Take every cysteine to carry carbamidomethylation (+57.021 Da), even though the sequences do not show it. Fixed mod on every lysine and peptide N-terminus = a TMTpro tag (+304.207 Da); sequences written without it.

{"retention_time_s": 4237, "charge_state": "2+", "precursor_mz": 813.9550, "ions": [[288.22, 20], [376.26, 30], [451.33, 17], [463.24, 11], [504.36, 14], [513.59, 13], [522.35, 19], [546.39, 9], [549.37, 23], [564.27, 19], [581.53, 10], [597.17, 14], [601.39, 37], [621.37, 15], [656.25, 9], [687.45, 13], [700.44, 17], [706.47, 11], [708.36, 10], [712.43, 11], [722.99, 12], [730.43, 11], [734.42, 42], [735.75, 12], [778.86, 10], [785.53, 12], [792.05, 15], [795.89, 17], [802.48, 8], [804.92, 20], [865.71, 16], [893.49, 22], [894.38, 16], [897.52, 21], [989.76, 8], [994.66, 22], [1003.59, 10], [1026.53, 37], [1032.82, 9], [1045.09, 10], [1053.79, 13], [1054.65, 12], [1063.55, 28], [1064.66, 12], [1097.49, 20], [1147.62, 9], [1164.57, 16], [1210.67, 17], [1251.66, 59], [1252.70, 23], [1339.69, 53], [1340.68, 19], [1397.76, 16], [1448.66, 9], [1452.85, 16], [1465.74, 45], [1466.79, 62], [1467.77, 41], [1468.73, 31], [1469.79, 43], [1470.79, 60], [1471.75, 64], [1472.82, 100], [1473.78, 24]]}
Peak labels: {"y2+": 288.22, "y5+": 601.39, "y6+": 730.43, "y7+": 893.49, "y9+": 1063.55, "y10+": 1164.57, "y11+": 1251.66, "b1+": 376.26, "b2+": 463.24, "b3+": 564.27, "b4+": 621.37, "b5+": 734.42, "b6+": 897.52, "b7+": 1026.53, "b8+": 1097.49, "b9+": 1210.67, "b10+": 1339.69, "b11+": 1452.85, "y6-H2O+": 712.43, "y10-NH3+": 1147.62, "b3-H2O+": 546.39, "a5+": 706.47, "precursor-H2O++": 804.92, "y7+ M+1": 894.38, "y9+ M+1": 1064.66, "y11+ M+1": 1252.70, "b10+ M+1": 1340.68}
Likeliest peptide: ASTGIYEALELR - 0.99
Molecular formula: C66[13C]7H120N16[15N]2O23 | Calculated monoisotopic mass: 1625.8949 Da | Precursor error: +0.3 ppm | Measured neutral mass: 1625.895 Da | Peptide ends: one end was not made by the enzyme | Order not fixed by the main ion series: none

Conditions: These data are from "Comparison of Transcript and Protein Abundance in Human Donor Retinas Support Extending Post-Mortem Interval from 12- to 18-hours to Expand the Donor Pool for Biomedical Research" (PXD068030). The specimen is from Homo sapiens. Experimental condition: material: retina (macular punch inferior to fovea); mixed in multiplex: post-mortem interval 12 h and 18 h, 7 donors; fraction: high pH fraction 23% acetonitrile. The enzyme used for digestion was trypsin. Peptides were fragmented with CID and the spectra were recorded on Orbitrap Eclipse. Fragments were measured at unit resolution, so match them within 0.5 m/z.